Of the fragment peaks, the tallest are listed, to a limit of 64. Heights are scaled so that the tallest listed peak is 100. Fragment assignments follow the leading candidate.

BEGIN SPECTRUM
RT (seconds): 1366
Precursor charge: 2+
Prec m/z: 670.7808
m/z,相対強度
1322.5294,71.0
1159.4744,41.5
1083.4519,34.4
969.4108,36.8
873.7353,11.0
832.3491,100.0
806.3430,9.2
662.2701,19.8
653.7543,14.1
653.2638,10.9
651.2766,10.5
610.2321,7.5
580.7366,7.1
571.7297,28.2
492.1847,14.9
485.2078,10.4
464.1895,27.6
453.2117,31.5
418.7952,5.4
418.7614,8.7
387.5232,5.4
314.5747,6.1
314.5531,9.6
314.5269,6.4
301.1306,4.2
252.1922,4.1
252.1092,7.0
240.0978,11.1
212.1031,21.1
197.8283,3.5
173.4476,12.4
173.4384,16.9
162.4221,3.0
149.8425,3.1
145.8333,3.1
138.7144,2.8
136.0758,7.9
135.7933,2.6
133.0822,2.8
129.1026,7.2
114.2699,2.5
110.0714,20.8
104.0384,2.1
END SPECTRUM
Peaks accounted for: 453.2117 = y3 +RDY, 832.3491 = y6 +YTD, 969.4108 = y7 +H, 485.2078 = y7 2+, 1083.4519 = y8 +N, 1159.4744 = b9, 651.2766 = y5-H2O, 240.0978 = b2-H2O, 492.1847 = b4-NH3, 571.7297 = b9-NH3 2+, 662.2701 = p-NH3 2+, 252.1092 = int(NH), 301.1306 = int(HY), 110.0714 = imm. H, 136.0758 = imm. Y
Interpretation: QENHYTDRDY
Confidence: 99%
Not ruled out: nothing close
PTMs: none; Molecular formula: C56H77N17O22; Monoisotopic mass: 1339.5429 Da; Explained intensity: 57%; Bonds covered: 5 of 9; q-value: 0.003; From protein: Nuclear speckle splicing regulatory protein 1 (NSRP1, Q9H0G5); Taxon: Homo sapiens; Order taken from the database: Q1-E2, Y5-D7, R8-D9

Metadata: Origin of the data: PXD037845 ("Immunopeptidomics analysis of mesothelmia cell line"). Derived from Homo sapiens. Cryomilled cells lysed in IGEPAL buffer; HLA-I complexes captured with W6/32 antibody, eluted with 10% acetic acid, RP-HPLC fractionated into 48 fractions concatenated to 10; nanoLC C18 Orbitrap Fusion DDA, HCD, no enzyme. The experiment did not involve protease digestion of the sample. The instrument used was Orbitrap Fusion.